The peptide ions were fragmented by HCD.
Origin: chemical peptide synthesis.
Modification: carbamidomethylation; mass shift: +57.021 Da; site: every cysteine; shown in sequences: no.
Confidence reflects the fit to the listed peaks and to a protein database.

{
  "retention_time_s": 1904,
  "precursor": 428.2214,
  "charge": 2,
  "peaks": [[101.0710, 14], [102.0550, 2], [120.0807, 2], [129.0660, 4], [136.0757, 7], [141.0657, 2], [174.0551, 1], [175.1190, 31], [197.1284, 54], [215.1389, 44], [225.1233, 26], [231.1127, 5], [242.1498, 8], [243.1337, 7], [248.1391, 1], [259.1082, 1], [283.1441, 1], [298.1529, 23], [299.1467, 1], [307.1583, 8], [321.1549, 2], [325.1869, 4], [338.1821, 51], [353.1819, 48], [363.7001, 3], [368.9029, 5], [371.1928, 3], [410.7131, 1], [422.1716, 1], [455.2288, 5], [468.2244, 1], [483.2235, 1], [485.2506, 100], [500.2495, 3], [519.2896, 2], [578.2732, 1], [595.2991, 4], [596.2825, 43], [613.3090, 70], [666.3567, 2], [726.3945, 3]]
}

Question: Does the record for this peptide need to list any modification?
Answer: The answer is no.

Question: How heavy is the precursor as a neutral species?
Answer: (m/z − 1.00728) × 2 = 854.428 Da.

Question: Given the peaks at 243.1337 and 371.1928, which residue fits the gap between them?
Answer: A residue mass of 128.0586, that of glutamine (Q), matches the observed gap of 128.0591.

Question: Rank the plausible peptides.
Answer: {"ELQFYR": "99%"}

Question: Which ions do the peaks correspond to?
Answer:
ion	m/z
y(1)	175.1190
y(2)	338.1821
y(3)	485.2506
y(4)	613.3090
y(4)++	307.1583
y(5)	726.3945
y(5)++	363.7001
b(2)	243.1337
b(3)	371.1928
y(2)-NH3	321.1549
y(3)-NH3	468.2244
y(4)-H2O	595.2991
y(4)-NH3	596.2825
b(2)-H2O	225.1233
b(3)-H2O	353.1819
b(4)-H2O	500.2495
a(1)	102.0550
a(2)	215.1389
internal LQ	242.1498
Imm-Q	101.0710
Imm-F	120.0807
Imm-Y	136.0757